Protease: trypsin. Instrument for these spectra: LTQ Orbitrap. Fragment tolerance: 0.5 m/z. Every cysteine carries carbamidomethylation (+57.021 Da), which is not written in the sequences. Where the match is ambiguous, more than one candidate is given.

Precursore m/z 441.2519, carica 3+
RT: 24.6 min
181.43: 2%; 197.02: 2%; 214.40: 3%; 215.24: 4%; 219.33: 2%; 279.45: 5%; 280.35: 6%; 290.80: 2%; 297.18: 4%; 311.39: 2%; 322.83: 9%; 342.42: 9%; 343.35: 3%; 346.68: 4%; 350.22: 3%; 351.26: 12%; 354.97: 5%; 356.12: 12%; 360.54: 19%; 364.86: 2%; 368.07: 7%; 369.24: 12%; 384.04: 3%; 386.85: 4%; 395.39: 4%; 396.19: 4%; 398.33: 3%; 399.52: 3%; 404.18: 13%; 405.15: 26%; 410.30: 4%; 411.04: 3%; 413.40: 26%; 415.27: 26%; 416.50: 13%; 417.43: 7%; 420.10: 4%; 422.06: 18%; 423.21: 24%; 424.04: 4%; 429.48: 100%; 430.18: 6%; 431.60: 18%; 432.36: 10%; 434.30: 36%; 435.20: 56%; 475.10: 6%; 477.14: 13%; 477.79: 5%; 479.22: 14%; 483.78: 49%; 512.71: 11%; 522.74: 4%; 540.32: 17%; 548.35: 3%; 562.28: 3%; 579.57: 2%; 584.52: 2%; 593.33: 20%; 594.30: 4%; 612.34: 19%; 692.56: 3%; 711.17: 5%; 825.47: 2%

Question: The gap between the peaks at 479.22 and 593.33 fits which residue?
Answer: Between the peaks lies a gap of 114.11, matching asparagine (N), for which the residue mass is 114.04.

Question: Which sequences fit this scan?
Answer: EILHHVNQAVR[Label:13C(6)] [secure]

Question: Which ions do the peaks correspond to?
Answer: {"y3": 351.26, "y4": 479.22, "y5": 593.33, "y5++": 297.18, "y6++": 346.68, "y7++": 415.27, "y8++": 483.78, "y8+++": 322.83, "y9++": 540.32, "y9+++": 360.54, "b3": 356.12, "b7++": 422.06, "b5-H2O": 612.34, "b7-H2O++": 413.40, "b9-H2O++": 512.71, "precursor-H2O+++": 435.20, "y5 isotope": 594.30}

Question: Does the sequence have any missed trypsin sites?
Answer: Count: 0.

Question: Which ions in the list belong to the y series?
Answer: y3, y4, y5, y6, y7, y8 and y9.

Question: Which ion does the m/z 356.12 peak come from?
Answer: It is b3 at m/z 356.12: the first 3 residues (EIL), charge 1+.

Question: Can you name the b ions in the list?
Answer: b3 and b7.